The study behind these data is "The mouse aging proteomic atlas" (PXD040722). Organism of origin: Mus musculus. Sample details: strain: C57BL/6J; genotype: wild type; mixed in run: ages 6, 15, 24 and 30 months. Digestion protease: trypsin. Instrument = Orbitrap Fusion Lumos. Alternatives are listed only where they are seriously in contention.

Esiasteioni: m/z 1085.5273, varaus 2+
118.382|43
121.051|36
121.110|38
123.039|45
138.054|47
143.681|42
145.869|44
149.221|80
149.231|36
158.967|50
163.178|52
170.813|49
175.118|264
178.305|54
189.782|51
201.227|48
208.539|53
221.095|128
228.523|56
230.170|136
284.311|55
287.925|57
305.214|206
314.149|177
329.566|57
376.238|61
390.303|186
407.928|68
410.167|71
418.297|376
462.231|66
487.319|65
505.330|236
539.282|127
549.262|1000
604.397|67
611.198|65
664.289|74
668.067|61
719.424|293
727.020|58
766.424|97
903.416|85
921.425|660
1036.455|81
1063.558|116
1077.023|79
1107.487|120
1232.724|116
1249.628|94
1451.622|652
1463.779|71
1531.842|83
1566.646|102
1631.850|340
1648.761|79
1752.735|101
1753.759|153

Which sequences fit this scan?
1. [TMTpro]-LSVDSQEADSGLDSGTER | 0.99

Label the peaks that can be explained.
y1 = 175.118, y4 = 462.231, y5 = 549.262, y6 = 664.289, y9 = 921.425, y10 = 1036.455, y11 = 1107.487, y14 = 1451.622, y15 = 1566.646, y17 = 1752.735, b1 = 418.297, b2 = 505.330, b3 = 604.397, b4 = 719.424, b7 = 1063.558, b9 = 1249.628, y9-H2O = 903.416, b2-H2O = 487.319, a1 = 390.303, whole tag = 305.214

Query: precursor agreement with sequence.
Theoretical m/z 1085.5252; mass error +2.0 ppm.

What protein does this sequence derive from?
Rho guanine nucleotide exchange factor 11 (Arhgef11, Q68FM7), residues 252 to 269.